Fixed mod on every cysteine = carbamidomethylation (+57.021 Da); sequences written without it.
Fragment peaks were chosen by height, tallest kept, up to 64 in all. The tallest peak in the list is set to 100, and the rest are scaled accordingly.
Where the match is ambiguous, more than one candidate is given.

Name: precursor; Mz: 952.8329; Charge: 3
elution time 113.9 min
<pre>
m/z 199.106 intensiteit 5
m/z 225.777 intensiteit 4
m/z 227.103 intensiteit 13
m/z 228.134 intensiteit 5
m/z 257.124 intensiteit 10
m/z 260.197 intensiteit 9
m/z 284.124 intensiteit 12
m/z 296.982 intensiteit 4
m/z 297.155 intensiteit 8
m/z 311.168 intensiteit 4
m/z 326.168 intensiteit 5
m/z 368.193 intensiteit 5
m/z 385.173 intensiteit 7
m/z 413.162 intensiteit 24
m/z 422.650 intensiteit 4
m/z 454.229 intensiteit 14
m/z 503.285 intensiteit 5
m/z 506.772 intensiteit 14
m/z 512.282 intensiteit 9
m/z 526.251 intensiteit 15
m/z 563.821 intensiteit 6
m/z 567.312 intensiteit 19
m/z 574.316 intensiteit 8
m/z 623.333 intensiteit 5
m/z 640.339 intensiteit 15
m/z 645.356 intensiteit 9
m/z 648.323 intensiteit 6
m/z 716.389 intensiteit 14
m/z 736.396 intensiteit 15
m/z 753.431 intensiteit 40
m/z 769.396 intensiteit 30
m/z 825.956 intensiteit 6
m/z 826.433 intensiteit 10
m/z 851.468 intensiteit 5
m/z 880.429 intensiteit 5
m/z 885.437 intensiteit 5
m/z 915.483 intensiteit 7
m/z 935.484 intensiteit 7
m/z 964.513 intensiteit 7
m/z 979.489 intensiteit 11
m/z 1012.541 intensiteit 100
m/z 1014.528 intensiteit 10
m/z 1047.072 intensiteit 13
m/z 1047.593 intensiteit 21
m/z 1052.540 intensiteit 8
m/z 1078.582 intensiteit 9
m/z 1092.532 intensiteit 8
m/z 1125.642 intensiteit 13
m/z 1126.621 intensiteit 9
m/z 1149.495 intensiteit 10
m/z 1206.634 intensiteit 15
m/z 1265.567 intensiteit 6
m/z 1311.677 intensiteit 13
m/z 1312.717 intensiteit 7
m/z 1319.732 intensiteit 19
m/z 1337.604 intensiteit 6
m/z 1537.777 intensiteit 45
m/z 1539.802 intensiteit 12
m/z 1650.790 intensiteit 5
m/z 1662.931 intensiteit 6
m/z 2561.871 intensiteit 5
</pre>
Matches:
  AGQVGVQLPEVQLPEGELPAQAAAGADLK [99%]
PTMs: none; Formula: C125H206N34O42; Calculated mass: 2855.5029 Da; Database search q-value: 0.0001; From protein: Protein AHNAK2 isoform X2 (Ahnak2, A0A9J7FZR3); Order not fixed by the main ion series: A1-Q3, V4-V6, P9-V11, P14-E15, G16-E17, A20-Q21, G25-D27, L28-K29
Fragment annotation:
199.106 int. PE-CO
227.103 int. PE
228.134 int. QV
257.124 b3
260.197 y2
284.124 int. PEG
297.155 int. PAQ
326.168 int. PEV
368.193 int. PAQA
413.162 int. PEGE
454.229 int. PEVQ
503.285 y5
506.772 y11++
512.282 b6
526.251 int. PEGEL
567.312 int. PEVQL
574.316 y6
640.339 b7
645.356 y7
716.389 y8
736.396 b8-NH3
753.431 b8
769.396 y16++
826.433 y9-H2O
915.483 y10
1012.541 y11
1052.540 y21++
1078.582 b11
1125.642 y12
1206.634 b12
1311.677 y14
1319.732 b13
1537.777 y16

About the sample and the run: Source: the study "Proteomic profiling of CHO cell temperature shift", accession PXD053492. Taxon: Cricetulus griseus. Sample conditions: strain: CHO-K1 (monoclonal antibody producing); material: cells; medium: SFM-II; treatment: temperature shift to 31 °C. Digestion of the proteins employed trypsin. Acquisition: HCD on Orbitrap Eclipse.